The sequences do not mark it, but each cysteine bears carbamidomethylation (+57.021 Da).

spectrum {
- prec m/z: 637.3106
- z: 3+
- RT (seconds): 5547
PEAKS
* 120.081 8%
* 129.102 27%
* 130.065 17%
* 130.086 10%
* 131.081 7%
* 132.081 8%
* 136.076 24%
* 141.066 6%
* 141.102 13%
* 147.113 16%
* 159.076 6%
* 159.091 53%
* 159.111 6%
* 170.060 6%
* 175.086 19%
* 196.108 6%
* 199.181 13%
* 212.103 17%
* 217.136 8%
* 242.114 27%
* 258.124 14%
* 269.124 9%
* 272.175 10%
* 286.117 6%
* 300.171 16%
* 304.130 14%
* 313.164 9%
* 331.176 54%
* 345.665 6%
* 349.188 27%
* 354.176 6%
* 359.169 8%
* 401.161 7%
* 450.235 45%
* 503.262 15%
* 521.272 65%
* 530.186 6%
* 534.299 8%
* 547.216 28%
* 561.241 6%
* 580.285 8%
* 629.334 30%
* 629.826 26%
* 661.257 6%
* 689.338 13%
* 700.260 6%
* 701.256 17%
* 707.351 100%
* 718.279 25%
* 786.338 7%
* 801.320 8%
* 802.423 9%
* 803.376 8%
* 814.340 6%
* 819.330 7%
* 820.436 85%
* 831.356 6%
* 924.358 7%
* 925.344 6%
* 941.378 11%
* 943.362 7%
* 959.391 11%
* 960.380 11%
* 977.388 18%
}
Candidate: ASTPNGYDNGIIWATW[Oxidation]K 90%
Mods: oxidation on W16
Theoretical neutral mass: 1908.9006 Da
Explained intensity: 70%
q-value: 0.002
Explained peaks:
- 147.11: y1 +K
- 349.19: y2 +W[Oxidation]
- 450.24: y3 +T
- 521.27: y4 +A
- 707.35: y5 +W
- 354.18: y5^2
- 820.44: y6 +I
- 159.08: b2 +AS
- 977.39: b10
- 129.10: y1-H2O
- 130.09: y1-NH3
- 331.18: y2-H2O
- 503.26: y4-H2O
- 689.34: y5-H2O
- 345.67: y5-NH3^2
- 802.42: y6-H2O
- 141.07: b2-H2O
- 242.11: b3-H2O
- 959.39: b10-H2O
- 131.08: a2
- 212.10: internal-PN
- 258.12: internal-WA
- 269.12: internal-PNG
- 272.18: internal-IW-CO
- 286.12: internal-TW[Oxidation]-H2O
- 300.17: internal-IW
- 304.13: internal-TW[Oxidation]
- 359.17: internal-WAT
- 547.22: internal-PNGYD
- 561.24: internal-WATW[Oxidation]
- 661.26: internal-PNGYDN
- 136.08: Imm-Y
- 159.09: Imm-W

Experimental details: Sample source (organism): Homo sapiens. Conditions of this sample: material: L-PRF conditioned medium; extract: conditioned medium, 3 kDa ultrafiltration. The peptides result from digestion with trypsin. Recorded with HCD fragmentation (instrument: LTQ Orbitrap Elite).